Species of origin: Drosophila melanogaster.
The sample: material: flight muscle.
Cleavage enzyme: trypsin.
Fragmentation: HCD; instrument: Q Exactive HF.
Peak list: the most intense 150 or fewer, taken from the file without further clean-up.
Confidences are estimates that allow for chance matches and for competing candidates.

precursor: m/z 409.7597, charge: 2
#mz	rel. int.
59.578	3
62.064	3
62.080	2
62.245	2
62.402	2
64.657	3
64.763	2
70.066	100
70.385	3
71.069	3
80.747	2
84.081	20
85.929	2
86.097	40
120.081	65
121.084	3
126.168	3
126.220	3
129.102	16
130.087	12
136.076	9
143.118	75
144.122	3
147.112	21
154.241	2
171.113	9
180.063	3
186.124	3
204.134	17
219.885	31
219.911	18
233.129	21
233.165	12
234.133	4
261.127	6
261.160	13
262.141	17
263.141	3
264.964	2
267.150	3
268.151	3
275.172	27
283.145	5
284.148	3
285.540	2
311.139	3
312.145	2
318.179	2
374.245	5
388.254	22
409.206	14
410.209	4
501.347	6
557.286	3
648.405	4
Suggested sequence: GLFLLAGK
Estimated confidence: 0.99
Theoretical neutral mass: 817.5062 Da; Share of listed intensity explained: 56%; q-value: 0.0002; Organism: Drosophila melanogaster; Stretches of unproven order: G1-L2
Peak assignments:
imm(K-NH3): 84.081
imm(L/I): 86.097
imm(F): 120.081
imm(F) 13C: 121.084
y(1)-H2O: 129.102
y(1)-NH3: 130.087
a(2): 143.118
a(2) 13C: 144.122
y(1): 147.112
b(2): 171.113
y(2)-H2O: 186.124
y(2): 204.134
int LF-CO: 233.165
int LF: 261.160
y(3): 275.172
b(3): 318.179
int LFL: 374.245
y(4): 388.254
y(5): 501.347
y(6): 648.405